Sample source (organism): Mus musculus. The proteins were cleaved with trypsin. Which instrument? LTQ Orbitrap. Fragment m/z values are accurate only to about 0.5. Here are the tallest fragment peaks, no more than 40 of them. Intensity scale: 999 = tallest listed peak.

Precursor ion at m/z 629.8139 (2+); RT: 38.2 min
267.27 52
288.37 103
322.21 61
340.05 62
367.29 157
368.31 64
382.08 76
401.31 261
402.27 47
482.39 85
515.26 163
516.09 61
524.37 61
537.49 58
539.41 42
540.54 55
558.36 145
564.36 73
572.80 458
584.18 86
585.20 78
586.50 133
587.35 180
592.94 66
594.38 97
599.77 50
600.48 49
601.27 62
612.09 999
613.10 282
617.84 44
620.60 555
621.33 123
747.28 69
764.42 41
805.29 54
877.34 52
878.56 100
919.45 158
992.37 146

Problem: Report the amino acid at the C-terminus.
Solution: It is lysine (K).

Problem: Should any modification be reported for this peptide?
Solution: Yes, namely a heavy SILAC label on K10.

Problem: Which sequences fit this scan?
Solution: NPQNFYLDNK[+6.0201] - 99%

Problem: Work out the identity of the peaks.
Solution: 620.60 parent-H2O 2+, 572.80 y9 2+, 515.26 y8-H2O 2+, 919.45 y7, 992.37 b8, 584.18 b5-NH3, 382.08 y3, 747.28 b6-NH3, 601.27 b5, 340.05 b3, 524.37 y8 2+, 322.21 b3-H2O, 805.29 y6, 877.34 b7, 267.27 y2, 764.42 b6